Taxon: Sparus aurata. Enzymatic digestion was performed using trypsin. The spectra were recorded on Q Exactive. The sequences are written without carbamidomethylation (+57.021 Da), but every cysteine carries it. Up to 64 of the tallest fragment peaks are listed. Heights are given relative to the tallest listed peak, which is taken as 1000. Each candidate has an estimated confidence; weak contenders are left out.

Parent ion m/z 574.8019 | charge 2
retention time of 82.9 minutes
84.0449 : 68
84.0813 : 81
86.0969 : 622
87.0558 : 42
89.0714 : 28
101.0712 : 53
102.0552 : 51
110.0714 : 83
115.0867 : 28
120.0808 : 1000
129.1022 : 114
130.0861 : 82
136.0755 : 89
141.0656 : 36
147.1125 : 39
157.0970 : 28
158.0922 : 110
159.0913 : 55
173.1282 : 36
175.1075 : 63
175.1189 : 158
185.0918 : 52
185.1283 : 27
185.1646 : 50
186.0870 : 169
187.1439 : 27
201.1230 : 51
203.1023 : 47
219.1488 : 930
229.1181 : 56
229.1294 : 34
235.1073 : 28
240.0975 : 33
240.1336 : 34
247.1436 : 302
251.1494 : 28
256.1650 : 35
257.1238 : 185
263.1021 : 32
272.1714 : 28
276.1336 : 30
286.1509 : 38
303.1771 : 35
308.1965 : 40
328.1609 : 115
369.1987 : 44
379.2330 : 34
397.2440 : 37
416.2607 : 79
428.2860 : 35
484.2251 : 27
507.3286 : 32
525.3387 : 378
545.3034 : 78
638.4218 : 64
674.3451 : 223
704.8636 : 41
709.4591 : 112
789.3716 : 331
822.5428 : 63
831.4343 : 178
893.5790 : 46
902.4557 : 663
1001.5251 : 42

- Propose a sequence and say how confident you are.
  FVLDEELQR
Confidence: confident

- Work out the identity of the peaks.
  84.0449 is imm(E-18); 86.0969 is imm(L/I); 101.0712 is imm(Q); 102.0552 is imm(E); 120.0808 is imm(F); 158.0922 is y1-17; 175.1189 is y1; 201.1230 is internal-LD-28; 219.1488 is a2; 229.1181 is internal-LD; 247.1436 is b2; 286.1509 is y2-17; 303.1771 is y2; 416.2607 is y3; 545.3034 is y4; 674.3451 is y5; 789.3716 is y6; 902.4557 is y7; 1001.5251 is y8
Probably mixed in: NAAAIALPPIAK (2+, m/z 575.35): 147.1125 is y1; 186.0870 is b2; 257.1238 is b3; 328.1609 is b4; 428.2860 is y4; 525.3387 is y5; 638.4218 is y6; 709.4591 is y7; 822.5428 is y8; 893.5790 is y9